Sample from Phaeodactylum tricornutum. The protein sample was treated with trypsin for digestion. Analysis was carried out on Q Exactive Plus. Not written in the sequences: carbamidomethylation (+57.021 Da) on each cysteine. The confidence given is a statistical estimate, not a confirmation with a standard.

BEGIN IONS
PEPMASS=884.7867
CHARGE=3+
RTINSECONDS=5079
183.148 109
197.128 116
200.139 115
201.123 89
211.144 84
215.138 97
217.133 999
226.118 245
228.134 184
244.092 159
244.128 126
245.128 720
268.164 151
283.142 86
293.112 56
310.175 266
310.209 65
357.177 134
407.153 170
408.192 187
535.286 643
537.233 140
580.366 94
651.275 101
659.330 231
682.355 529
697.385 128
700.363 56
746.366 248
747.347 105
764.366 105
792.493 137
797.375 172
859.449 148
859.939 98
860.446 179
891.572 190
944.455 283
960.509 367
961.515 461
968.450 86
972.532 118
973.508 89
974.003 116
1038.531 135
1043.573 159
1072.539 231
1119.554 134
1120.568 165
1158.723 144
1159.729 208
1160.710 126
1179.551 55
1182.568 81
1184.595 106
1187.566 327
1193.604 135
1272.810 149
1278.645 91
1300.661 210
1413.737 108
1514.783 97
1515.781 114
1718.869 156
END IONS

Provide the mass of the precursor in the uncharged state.
The value is 2651.338 Da, the product of (m/z − 1.00728) and 3.

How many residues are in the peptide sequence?
22 residues.

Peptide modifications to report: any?
No modification to report.

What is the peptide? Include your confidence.
AVPFYENLGFTLIDKFDFPQYK
ID confidence: 0.99

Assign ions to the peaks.
268.164	b_3
310.175	y_2
357.177	internal ENL
407.153	internal YEN
408.192	internal PFY
535.286	y_4
537.233	internal PFYE
651.275	internal PFYEN
682.355	y_5
797.375	y_6
859.939	y_14^2+
860.446	y_14^2+ 13C
944.455	y_7
973.508	y_16^2+
974.003	y_16^2+ 13C
1072.539	y_8
1119.554	y_18^2+
1187.566	y_9
1300.661	y_10
1413.737	y_11
1514.783	y_12
1515.781	y_12 13C
1718.869	y_14

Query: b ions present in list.
b3.

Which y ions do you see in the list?
y2, y4, y5, y6, y7, y8, y9, y10, y11, y12, y14, y16 and y18.

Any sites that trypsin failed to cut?
1 skipped, after K15.